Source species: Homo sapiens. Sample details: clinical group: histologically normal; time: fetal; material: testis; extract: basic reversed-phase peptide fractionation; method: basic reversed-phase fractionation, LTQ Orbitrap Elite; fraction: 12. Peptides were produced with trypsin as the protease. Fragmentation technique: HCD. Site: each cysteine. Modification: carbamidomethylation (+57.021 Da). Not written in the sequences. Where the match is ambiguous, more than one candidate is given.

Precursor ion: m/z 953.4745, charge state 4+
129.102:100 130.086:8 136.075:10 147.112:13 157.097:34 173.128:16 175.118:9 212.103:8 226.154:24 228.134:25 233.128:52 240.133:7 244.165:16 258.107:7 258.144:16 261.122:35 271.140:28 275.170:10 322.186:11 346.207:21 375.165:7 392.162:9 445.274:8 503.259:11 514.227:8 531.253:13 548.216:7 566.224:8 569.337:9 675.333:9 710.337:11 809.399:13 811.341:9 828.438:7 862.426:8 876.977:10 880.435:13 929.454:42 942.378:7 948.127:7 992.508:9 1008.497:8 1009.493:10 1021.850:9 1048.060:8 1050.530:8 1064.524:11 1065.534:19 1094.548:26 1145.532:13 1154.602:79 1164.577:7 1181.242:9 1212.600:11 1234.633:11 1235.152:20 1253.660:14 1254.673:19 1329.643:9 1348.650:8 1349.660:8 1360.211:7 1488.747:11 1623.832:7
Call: [Carbamyl]-INPYMSSPCHIEMILTEKEQIVPKPEEEVAQK [high, 90%]
Precursor error: +0.3 ppm
Neutral mass: 3809.869 Da
What each peak is:
129.102 100 a1
130.086 8 y1-NH3
136.075 10 imm. Y
147.112 13 y1
157.097 34 b1
173.128 16 ?
175.118 9 ?
212.103 8 int. NP
226.154 24 int. PK
228.134 25 ?
233.128 52 int. PY-CO
240.133 7 ?
244.165 16 ?
258.107 7 int. EQ
258.144 16 y2-NH3
261.122 35 int. PY
271.140 28 b2
275.170 10 y2
322.186 11 ?
346.207 21 y3
375.165 7 int. NPY
392.162 9 int. PYM
445.274 8 y4
503.259 11 a4
514.227 8 b4-NH3
531.253 13 b4
548.216 7 ?
566.224 8 int. PYMSS
569.337 9 ?
675.333 9 ?
710.337 11 int. PKPEEE
809.399 13 ?
811.341 9 ?
828.438 7 ?
862.426 8 ?
876.977 10 ?
880.435 13 ?
929.454 42 y8
942.378 7 ?
948.127 7 ?
992.508 9 y25+++
1008.497 8 ?
1009.493 10 ?
1021.850 9 ?
1048.060 8 y18++
1050.530 8 y27+++
1064.524 11 ?
1065.534 19 ?
1094.548 26 ?
1145.532 13 ?
1154.602 79 y10
1164.577 7 ?
1181.242 9 ?
1212.600 11 ?
1234.633 11 ?
1235.152 20 ?
1253.660 14 y11
1254.673 19 y11 M+1
1329.643 9 ?
1348.650 8 ?
1349.660 8 ?
1360.211 7 ?
1488.747 11 ?
1623.832 7 ?